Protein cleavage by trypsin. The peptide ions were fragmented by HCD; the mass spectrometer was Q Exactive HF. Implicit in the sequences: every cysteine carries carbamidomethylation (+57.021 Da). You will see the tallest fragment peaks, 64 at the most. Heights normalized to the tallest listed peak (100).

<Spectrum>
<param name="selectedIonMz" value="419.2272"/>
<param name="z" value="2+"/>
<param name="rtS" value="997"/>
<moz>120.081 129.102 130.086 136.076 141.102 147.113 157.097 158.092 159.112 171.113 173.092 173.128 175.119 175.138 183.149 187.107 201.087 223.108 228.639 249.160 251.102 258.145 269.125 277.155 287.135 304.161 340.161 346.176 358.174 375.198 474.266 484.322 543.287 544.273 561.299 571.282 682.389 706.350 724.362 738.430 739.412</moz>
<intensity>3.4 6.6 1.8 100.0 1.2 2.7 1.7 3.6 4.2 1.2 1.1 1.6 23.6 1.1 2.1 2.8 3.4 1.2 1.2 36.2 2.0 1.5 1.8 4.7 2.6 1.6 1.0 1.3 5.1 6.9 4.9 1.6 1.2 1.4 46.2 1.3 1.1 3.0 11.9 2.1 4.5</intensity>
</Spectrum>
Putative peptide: LYSVAER
Match confidence: almost certain, 99%
Not ruled out: none in contention
Chemical formula: C37H60N10O12
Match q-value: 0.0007
Residues the ladder does not order: none
Peak labels:
| m/z | ion |
|---|---|
| 136.076 | imm Y |
| 158.092 | y1-NH3 |
| 159.112 | internal SV-CO |
| 171.113 | internal VA |
| 173.092 | internal AE-CO |
| 175.119 | y1 |
| 187.107 | internal SV |
| 201.087 | internal AE |
| 223.108 | internal YS-CO |
| 249.160 | a2 |
| 251.102 | internal YS |
| 258.145 | internal SVA |
| 277.155 | b2 |
| 287.135 | y2-NH3 |
| 304.161 | y2 |
| 346.176 | b3-H2O |
| 358.174 | y3-NH3 |
| 375.198 | y3 |
| 474.266 | y4 |
| 543.287 | y5-H2O |
| 544.273 | y5-NH3 |
| 561.299 | y5 |
| 706.350 | y6-H2O |
| 724.362 | y6 |